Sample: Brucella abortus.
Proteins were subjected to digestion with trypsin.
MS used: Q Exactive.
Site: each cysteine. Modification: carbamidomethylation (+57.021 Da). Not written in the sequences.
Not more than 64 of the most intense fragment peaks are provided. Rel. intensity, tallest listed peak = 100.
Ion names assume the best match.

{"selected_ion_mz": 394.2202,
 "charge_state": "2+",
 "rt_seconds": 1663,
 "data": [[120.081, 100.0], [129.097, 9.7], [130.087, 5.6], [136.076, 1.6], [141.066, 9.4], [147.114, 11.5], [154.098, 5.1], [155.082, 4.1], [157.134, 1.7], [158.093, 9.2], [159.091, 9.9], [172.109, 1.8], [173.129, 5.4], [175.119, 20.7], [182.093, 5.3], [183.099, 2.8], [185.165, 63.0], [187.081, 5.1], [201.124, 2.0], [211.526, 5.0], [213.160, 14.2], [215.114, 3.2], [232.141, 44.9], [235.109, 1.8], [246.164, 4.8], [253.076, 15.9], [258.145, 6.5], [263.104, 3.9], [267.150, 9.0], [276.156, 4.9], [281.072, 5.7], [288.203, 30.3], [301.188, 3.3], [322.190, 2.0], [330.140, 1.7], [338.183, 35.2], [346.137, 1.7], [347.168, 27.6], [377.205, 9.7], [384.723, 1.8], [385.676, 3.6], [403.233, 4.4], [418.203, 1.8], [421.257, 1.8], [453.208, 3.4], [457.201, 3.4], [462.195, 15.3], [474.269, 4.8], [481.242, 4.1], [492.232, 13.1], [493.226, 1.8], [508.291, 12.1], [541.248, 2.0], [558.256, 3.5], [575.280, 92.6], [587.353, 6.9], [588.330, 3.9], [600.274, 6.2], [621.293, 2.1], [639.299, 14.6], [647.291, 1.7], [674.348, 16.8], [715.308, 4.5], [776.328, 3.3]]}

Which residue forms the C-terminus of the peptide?
It is arginine (R).

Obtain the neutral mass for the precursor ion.
In daltons, 786.426, from (m/z − 1.00728) × 2.

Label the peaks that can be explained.
y_1+ = 175.119, y_2+ = 232.141, y_3+ = 347.168, y_4+ = 462.195, y_5+ = 575.280, y_6+ = 674.348, b_2+ = 213.160, y_1-NH3+ = 158.093, y_2-NH3+ = 215.114, y_3-NH3+ = 330.140, y_5-NH3+ = 558.256, a_2+ = 185.165

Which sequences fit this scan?
1. LVLDDGR [high, 99%]

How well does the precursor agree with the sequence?
Calculated m/z: 394.2191; error: +2.9 ppm.

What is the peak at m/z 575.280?
m/z 575.280 represents y_5+, namely the last 5 residues (LDDGR), charge 1+.

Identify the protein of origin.
Urease accessory protein UreE (ureE, P0C144), residues 60 to 66.

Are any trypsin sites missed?
No missed cleavages.